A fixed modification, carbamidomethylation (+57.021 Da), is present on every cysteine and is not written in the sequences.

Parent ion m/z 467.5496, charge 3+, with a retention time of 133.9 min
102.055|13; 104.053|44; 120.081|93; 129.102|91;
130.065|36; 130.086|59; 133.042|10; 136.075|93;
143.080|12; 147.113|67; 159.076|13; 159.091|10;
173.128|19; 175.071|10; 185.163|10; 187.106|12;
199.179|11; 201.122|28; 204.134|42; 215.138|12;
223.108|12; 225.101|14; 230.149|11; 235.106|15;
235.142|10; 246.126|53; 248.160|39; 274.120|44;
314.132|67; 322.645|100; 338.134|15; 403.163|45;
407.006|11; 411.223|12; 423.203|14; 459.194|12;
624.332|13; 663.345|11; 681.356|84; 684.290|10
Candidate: CIEWMGGVGYTK
Confidence: confident
Runners-up: -
PTMs: only the fixed ones; Chemical formula: C62H93N15O18S2; Precursor error: +0.4 ppm; Protein: Short/branched chain specific acyl-CoA dehydrogenase, mitochondrial (ACADSB, P45954); Residues: 385-396; Protein's organism: Homo sapiens; Observed mass: 1399.627 Da
Annotation:
y1 +K	147.113
y2 +T	248.160
y3 +Y	411.223
y6 +GVG	624.332
y7 +G	681.356
b2 +CI	274.120
b3 +E	403.163
y1-H2O	129.102
y1-NH3	130.086
y2-H2O	230.149
y7-H2O	663.345
a1	133.042
a2	246.126
imm. E	102.055
imm. M	104.053
imm. Y	136.075
imm. W	159.091

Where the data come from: Sample origin: Homo sapiens. Sample conditions: material: colorectal tissue, microdissected cells (FFPE); clinical group: normal mucosa. Protease for the digest: trypsin. Precursor fragmentation: HCD.